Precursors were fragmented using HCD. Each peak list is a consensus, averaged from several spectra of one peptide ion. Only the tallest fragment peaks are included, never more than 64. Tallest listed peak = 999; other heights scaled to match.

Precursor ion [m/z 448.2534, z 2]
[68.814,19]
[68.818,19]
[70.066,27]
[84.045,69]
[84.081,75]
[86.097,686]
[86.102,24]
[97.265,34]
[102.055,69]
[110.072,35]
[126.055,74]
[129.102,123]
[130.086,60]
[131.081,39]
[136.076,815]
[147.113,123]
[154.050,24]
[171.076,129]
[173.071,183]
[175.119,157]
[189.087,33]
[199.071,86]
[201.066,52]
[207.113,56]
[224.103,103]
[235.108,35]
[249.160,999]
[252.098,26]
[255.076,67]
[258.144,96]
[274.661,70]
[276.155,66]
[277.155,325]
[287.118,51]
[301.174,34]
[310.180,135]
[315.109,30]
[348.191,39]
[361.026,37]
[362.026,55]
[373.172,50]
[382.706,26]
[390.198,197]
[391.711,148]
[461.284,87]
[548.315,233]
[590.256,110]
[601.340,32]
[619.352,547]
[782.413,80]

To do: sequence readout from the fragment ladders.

The precursor ion at m/z 448.2534 carries charge 2+, so its neutral mass is 894.492 Da.

y series, C-terminal end first, starting from the mass of water plus a proton (19.018):
y1 175.119: +156.101 = R
y ion 461.284: +286.165 = a stretch that the mass alone does not identify
y ion 548.315: +87.031 = S
y ion 619.352: +71.037 = A
y ion 782.413: +163.061 = Y
Step from the last y ion to MH+: 113.09 = L/I

Beginning at a proton (1.007), read the b ions from the N-terminus:
b2 277.155: +276.148 = a gap, perhaps L/I + Y
b3 348.191: +71.036 = A

These steps get as far as LYAS[286.165 Da]R, leaving the gaps open. Any L could be I.

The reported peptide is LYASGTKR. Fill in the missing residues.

GTK accounts for the 286.165 gap (calc. 286.164).
Calculated mass 894.492 Da; observed 894.492 Da.

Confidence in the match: secure
Annotation:
ion	m/z
imm. K-NH3	84.081
imm. L/I	86.097
imm. Y	136.076
y1	175.119
internal-YA-CO	207.113
internal-YA	235.108
a2	249.160
y5^2+	274.661
b2	277.155
y6-H2O^2+	301.174
y6^2+	310.180
b3	348.191
y7-H2O^2+	382.706
y7^2+	391.711
y4	461.284
y5	548.315
y6-H2O	601.340
y6	619.352
y7	782.413